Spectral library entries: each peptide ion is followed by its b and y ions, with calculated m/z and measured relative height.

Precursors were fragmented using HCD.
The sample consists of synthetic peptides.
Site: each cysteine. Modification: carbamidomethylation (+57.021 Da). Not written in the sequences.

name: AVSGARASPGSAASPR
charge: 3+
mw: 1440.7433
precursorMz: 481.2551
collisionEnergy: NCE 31
mz_array: [636.326,171.113,592.810,430.241,359.204,501.278,645.331,742.384,272.172,371.696,588.310,685.860,700.374,175.119]
intensity_array: [100,9,8,6,3,3,3,3,2,2,2,2,2,1]
ion: ["y14^2","b2","y13^2","y4","y3","y5","y7","y8","y2","y8^2","y6","y15^2","b8","y1"]

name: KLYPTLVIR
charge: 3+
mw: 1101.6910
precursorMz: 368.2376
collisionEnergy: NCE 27
mz_array: [387.271,288.203,500.355,405.250,175.119,603.350,716.434,601.403,502.302,194.139,242.186,250.681]
intensity_array: [100,52,47,32,23,21,10,8,7,5,2,1]
ion: ["y3","y2","y4","b3","y1","b5","b6","y5","b4","y3^2","b2","y4^2"]

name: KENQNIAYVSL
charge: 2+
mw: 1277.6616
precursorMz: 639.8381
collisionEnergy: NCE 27
mz_array: [961.474,219.134,798.410,1060.542,399.709,727.373,481.241,132.102,574.291,318.202,364.190,530.775,1147.574,614.289,552.303,500.246]
intensity_array: [100,95,74,69,25,21,20,13,13,12,8,7,6,5,2,1]
ion: ["b8","y2","b7","b9","b7^2","b6","b8^2","y1","b10^2","y3","b6^2","b9^2","b10","b5","y5","b4"]

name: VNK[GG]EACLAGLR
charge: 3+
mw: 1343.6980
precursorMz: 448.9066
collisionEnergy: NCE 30
mz_array: [416.262,345.224,529.346,689.376,175.119,760.413,816.367,889.456,566.301,656.336,328.672,214.119,456.257,288.203,585.299,623.322,265.176,293.153,208.634,408.687,929.451]
intensity_array: [100,45,45,17,14,14,11,10,9,8,7,6,4,3,3,3,2,2,1,1,1]
ion: ["y4","y3","y5","y6","y1","y7","b6","y8","y9^2","b5","b5^2","b2","b3","y2","b4","y10^2","y5^2","b4^2","y4^2","b6^2","b7"]

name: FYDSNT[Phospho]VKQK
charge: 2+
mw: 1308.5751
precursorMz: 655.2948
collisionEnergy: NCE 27
mz_array: [999.451,311.139,403.266,581.761,500.229,884.424,426.166,502.335,275.171,1163.477]
intensity_array: [100,35,26,22,21,21,19,18,17,15]
ion: ["y8","b2","y3","y9^2","y8^2","y7","b3","y4","y2","b9"]

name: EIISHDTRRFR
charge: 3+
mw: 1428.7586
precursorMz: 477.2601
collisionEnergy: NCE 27
mz_array: [594.323,537.781,368.222,243.134,494.265,175.119,650.865,425.736,628.331,695.336,554.797,580.309]
intensity_array: [100,50,36,11,9,6,6,5,4,4,2,1]
ion: ["y9^2","y8^2","y5^2","b2","y7^2","y1","y10^2","y6^2","b10^2","b6","b9^2","b5"]

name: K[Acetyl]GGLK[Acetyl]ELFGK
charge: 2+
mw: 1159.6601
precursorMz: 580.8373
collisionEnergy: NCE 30
mz_array: [990.562,204.134,933.540,351.203,763.435,285.156,593.329,228.134,464.287,398.240,810.472,697.388,957.540,876.519,568.345,147.113,1014.562,467.274,495.785]
intensity_array: [100,79,75,61,50,44,39,37,30,23,20,18,17,16,15,13,5,3,1]
ion: ["y9","y2","y8","y3","y6","b3","y5","b2","y4","b4","b7","b6","b8","y7","b5","y1","b9","y8^2","y9^2"]

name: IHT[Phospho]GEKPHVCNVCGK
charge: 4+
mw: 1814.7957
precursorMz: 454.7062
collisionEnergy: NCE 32
mz_array: [364.165,251.150,568.245,737.307,204.134,535.747,577.276,463.233,147.113,490.721,692.827,836.375,487.221,1070.487,677.292,540.255,369.157,973.434]
intensity_array: [100,92,53,43,40,29,29,27,26,25,17,17,14,13,12,8,7,6]
ion: ["y3","b2","y14^3","y6","y2","y9^2","y5","y4","y1","b8^2","y12^2","y7","y8^2","y9","b11^2","b9^2","y6^2","y8"]

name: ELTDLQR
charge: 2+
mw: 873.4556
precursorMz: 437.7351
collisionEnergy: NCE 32
mz_array: [632.336,416.262,531.289,303.178,175.119,243.134,316.672,745.420,266.148]
intensity_array: [100,81,68,38,31,7,4,4,1]
ion: ["y5","y3","y4","y2","y1","b2","y5^2","y6","y4^2"]

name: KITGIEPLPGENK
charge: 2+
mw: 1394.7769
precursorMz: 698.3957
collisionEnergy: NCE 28
mz_array: [544.273,1154.605,754.409,852.519,642.382,883.452,261.156,1053.557,513.340,242.186,1267.689,1135.636,343.234,147.113,996.536,447.220,657.357,1249.679,400.255,577.806,625.343,739.435,390.198,949.572]
intensity_array: [100,72,62,33,26,26,24,22,21,17,15,13,10,7,7,6,4,4,3,3,3,3,2,1]
ion: ["y5","y11","y7","b8","b6","y8","y2","y10","b5","b2","y12","b11","b3","y1","y9","y4","y6","b12","b4","y11^2","b12^2","b7","y3","b9"]

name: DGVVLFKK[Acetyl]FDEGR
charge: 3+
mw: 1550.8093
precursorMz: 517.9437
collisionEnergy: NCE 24
mz_array: [640.854,591.319,534.777,272.124,461.243,793.384,361.183,371.193,476.210,623.278,690.388,173.056,232.140,921.479,1068.547]
intensity_array: [100,56,32,21,7,6,5,5,4,4,4,3,2,2,1]
ion: ["y10^2","y9^2","y8^2","b3","y7^2","y6","y3","b4","y4","y5","y11^2","b2","y2","y7","y8"]

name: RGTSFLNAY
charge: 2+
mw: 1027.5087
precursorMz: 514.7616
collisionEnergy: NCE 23
mz_array: [776.405,847.442,182.081,424.225,662.362,549.278,388.706,253.118,331.685,367.161,402.210,480.245,315.178]
intensity_array: [100,91,71,63,61,48,44,40,21,11,9,3,2]
ion: ["b7","b8","y1","b8^2","b6","b5","b7^2","y2","b6^2","y3","b4","y4","b3"]